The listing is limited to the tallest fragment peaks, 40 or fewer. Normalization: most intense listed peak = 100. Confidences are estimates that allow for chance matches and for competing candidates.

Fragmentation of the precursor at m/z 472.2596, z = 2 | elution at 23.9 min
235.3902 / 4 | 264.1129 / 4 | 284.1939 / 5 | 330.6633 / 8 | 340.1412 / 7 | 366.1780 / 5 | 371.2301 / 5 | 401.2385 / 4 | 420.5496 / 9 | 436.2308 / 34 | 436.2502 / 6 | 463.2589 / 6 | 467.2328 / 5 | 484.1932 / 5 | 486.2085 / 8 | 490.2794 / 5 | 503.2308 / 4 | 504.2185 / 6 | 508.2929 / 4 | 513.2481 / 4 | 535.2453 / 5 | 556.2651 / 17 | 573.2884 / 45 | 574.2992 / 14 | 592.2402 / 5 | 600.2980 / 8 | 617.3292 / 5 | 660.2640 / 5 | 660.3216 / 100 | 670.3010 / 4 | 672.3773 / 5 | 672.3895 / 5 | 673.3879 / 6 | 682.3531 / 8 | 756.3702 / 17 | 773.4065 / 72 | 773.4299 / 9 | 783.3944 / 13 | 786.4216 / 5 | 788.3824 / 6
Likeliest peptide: [+57.0215]-ILSHGGFR
Estimated confidence: 0.85
Other possibilities: something unlisted - 0.15
Modified residues: carbamidomethylation on the N-terminus | Molecular formula: C42H66N14O11 | Error: +1.2 ppm | Backbone bonds with an ion: 4 of 7 | Protein: Interleukin enhancer-binding factor 2 (ILF2, Q12905) | Protein positions: 320-327 | Taxon: Homo sapiens | Neutral mass: 942.505 Da | Residues whose order the peaks leave open: G5-R8
Explained peaks:
660.3216: y6
773.4065: y7
573.2884: y5
436.2308: y4
556.2651: y5-NH3
756.3702: y7-NH3
330.6633: y6²⁺
463.2589: parent-H2O²⁺
490.2794: b4-H2O
284.1939: b2
371.2301: b3
508.2929: b4

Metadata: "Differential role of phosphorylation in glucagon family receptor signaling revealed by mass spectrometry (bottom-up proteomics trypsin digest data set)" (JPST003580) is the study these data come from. Sample from Homo sapiens. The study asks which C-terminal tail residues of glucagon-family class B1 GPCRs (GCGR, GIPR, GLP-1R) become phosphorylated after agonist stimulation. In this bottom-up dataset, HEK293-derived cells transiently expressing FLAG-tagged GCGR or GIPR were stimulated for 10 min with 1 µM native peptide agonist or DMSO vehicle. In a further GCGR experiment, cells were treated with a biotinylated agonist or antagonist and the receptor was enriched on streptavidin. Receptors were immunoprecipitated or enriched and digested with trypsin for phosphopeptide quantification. The digest was prepared with trypsin.